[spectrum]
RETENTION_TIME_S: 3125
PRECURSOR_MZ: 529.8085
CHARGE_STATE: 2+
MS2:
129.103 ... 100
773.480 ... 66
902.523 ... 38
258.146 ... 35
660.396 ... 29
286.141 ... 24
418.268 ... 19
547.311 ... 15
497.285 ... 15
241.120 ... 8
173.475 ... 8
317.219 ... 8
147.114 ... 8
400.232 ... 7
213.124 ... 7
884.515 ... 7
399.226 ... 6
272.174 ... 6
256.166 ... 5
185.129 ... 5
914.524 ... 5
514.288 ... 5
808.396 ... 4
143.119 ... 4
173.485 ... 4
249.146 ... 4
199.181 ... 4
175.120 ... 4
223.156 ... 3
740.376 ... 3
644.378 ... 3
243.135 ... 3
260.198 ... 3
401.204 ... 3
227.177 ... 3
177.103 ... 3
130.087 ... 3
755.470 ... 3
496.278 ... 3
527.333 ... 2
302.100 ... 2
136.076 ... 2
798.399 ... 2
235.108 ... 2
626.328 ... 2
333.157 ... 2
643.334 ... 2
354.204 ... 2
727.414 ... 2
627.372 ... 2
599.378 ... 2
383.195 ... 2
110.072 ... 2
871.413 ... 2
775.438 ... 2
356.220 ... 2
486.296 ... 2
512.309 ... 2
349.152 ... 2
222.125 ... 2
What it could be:
1. [+57.0215]-VELLETGIK (likely)
Interpreted peaks: 147.114 is y(1), 260.198 is y(2), 317.219 is y(3), 418.268 is y(4), 547.311 is y(5), 660.396 is y(6), 773.480 is y(7), 902.523 is y(8), 286.141 is b(2), 399.226 is b(3), 512.309 is b(4), 130.087 is y(1)-NH3, 755.470 is y(7)-H2O, 884.515 is y(8)-H2O, 129.103 is a(1), 258.146 is a(2), 199.181 is int LL-CO, 227.177 is int LL, 243.135 is int EL, 356.220 is int ELL, 401.204 is int LETG

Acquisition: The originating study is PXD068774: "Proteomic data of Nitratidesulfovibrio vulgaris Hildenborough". Taxonomy: Nitratidesulfovibrio vulgaris str. Hildenborough. Recorded for this sample: strain: Hildenborough DSM 644; material: whole cell pellet; treatment: no sulfamethoxazole; dose: 0 µM; medium: hydrogen, acetate, sulfate; time: day 31, late stationary phase; extract: tryptic digest of crude extract. Peptides were generated by digestion with trypsin. Mass spectrometer: Orbitrap Fusion. Fragmentation method: HCD.